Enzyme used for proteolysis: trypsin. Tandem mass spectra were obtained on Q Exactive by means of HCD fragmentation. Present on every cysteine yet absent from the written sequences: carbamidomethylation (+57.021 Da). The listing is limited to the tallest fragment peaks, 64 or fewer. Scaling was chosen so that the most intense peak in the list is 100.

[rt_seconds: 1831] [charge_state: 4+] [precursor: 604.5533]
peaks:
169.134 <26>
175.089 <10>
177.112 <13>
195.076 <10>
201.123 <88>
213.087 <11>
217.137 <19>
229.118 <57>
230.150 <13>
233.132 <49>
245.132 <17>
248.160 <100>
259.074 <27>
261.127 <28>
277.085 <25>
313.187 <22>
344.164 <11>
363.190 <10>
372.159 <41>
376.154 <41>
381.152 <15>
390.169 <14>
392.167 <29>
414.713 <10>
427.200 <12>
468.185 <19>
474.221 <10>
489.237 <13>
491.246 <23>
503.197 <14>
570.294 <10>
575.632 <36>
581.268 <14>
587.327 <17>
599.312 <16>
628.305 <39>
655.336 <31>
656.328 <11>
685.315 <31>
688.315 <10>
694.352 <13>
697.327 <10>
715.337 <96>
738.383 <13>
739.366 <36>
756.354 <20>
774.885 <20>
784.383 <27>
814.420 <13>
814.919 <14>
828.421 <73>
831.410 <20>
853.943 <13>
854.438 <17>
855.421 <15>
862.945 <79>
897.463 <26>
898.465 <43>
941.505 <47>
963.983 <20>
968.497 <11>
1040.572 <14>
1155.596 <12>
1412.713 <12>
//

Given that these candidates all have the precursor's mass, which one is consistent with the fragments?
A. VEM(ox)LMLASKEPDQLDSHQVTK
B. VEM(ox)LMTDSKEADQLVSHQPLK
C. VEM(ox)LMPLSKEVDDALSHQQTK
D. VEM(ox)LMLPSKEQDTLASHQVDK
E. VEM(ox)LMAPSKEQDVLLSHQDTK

The answer is E, VEM(ox)LMAPSKEQDVLLSHQDTK. A count of matched b and y ions gives 8 for A, 6 for B, 7 for C, 8 for D and 21 for E.

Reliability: confident, 99%
Fragment ions:
201.123 → a2
217.137 → internal LM-CO
229.118 → b2
230.150 → y2-H2O
233.132 → internal M(ox)L-CO
245.132 → internal LM
248.160 → y2
259.074 → internal EM(ox)-H2O
261.127 → internal M(ox)L
277.085 → internal EM(ox)
313.187 → internal PSK
363.190 → y3
372.159 → internal EM(ox)L-H2O
376.154 → b3
381.152 → internal HQD
390.169 → internal EM(ox)L
392.167 → internal M(ox)LM
414.713 → y7++
468.185 → internal SHQD
474.221 → y4-NH3
489.237 → b4
491.246 → y4
575.632 → y15+++
599.312 → y16+++
628.305 → y5
685.315 → internal PSKEQD
688.315 → b12++
697.327 → y6-H2O
715.337 → y6
814.420 → y14++
814.919 → y14++ M+1
828.421 → y7
853.943 → y15-H2O++
854.438 → y15-NH3++
862.945 → y15++
898.465 → y16++
941.505 → y8
963.983 → y17++
1040.572 → y9
1155.596 → y10
1412.713 → y12